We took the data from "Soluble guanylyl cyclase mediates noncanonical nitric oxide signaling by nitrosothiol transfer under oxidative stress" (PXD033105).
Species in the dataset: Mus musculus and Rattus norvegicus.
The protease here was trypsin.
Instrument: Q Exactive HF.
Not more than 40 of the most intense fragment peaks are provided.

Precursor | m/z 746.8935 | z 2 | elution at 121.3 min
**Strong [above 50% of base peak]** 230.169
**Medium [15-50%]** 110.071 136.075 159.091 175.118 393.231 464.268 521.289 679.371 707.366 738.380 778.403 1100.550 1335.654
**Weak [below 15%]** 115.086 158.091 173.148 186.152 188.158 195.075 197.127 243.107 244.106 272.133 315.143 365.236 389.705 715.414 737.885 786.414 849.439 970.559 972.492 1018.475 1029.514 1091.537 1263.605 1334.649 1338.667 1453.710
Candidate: (tmt)-YAGWAANQINR (confident)
Mods: a TMT 6/10/11-plex tag on the N-terminus
Theoretical neutral mass: 1491.7786 Da
Precursor mass error: -4.1 ppm
Backbone bonds with an ion: 8 of 10
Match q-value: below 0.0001
Protein's organism: Rattus norvegicus
Precursor neutral mass: 1491.772 Da
Order not shown by the fragments: N7-Q8, I9-N10
Peak assignments: 136.075 = Imm-Y, 158.091 = y1-NH3, 159.091 = Imm-W, 175.118 = y1, 230.169 = intact tag, 243.107 = int(NQ), 244.106 = int(GW), 272.133 = y2-NH3, 315.143 = int(AGW), 365.236 = a1, 393.231 = b1, 464.268 = b2, 521.289 = b3, 679.371 = a4, 707.366 = b4, 737.885 = precursor-H2O 2+, 738.380 = precursor-NH3 2+, 778.403 = b5, 786.414 = y7, 849.439 = b6, 972.492 = y8, 1029.514 = y9, 1091.537 = b8, 1100.550 = y10